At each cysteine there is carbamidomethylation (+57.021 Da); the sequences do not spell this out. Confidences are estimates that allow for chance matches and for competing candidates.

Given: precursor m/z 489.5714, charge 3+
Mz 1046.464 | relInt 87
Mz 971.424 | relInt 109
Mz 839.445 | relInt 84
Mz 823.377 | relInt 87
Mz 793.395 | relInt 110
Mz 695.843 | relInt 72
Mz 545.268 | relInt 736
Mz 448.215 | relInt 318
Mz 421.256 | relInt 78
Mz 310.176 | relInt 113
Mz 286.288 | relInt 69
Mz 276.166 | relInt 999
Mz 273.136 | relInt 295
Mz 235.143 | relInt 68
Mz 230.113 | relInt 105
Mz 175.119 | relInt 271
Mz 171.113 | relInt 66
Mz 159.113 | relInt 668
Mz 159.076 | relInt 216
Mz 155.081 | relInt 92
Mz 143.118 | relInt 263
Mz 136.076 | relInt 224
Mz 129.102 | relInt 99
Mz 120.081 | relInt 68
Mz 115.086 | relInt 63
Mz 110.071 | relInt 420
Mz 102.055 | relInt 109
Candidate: VALHWEGEPGDTR
Reliability: firm, 99%
Elemental formula: C64H95N19O21
Precursor mass error: -1.8 ppm
Share of listed intensity explained: 64%
Cleavages seen: 7 of 12
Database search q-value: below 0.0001
Residues the ladder does not order: V1-A2, L3-H4, W5-G7, G10-D11
Marked peaks: Imm-E = 102.06, Imm-H = 110.07, a2+ = 143.12, internal PG = 155.08, b2+ = 171.11, y1+ = 175.12, y5++ = 273.14, y2+ = 276.17, b4+ = 421.26, y4+ = 448.22, y5+ = 545.27, b7+ = 793.40

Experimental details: Source species: Microbacterium sp. Sample conditions: strain: Viu2A. The peptides result from digestion with trypsin. Mass spectrometer: Q Exactive HF.